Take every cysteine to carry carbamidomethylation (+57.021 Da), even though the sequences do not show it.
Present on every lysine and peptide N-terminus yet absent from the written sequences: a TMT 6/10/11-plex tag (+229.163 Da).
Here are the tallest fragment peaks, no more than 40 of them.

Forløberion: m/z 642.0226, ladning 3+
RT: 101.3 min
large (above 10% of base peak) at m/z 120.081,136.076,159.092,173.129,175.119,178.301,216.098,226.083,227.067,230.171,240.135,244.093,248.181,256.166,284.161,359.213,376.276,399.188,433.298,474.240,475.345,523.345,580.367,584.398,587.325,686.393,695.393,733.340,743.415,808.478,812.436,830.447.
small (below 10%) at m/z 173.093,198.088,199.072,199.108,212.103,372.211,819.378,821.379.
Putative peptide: EDLVGSASGALDFGK
Estimated confidence: 99%
Close rivals: none found
Modified residues: only the fixed ones; Backbone bonds with an ion: 11 of 14; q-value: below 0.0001; From protein: Aggrecan core protein (Acan, Q61282); Taxon: Mus musculus
Annotated peaks: 230.171 whole tag, 376.276 y1, 120.081 immonium F, 433.298 y2, 587.325 b3, 686.393 b4, 695.393 y4, 580.367 y3, 743.415 b5, 474.240 b2, 812.436 b6-H2O, 830.447 b6, 808.478 y5, 216.098 int. GSA, 359.213 b1, 198.088 int. GSA-H2O

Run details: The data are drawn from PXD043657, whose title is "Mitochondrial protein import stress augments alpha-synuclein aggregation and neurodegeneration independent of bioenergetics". The sample comes from Mus musculus. Sample details: material: spinal cord, Triton X-100 insoluble fraction; extract: 0.5% Triton X-100 insoluble fraction. Proteins were digested with trypsin. Instrument used: Orbitrap Fusion Lumos.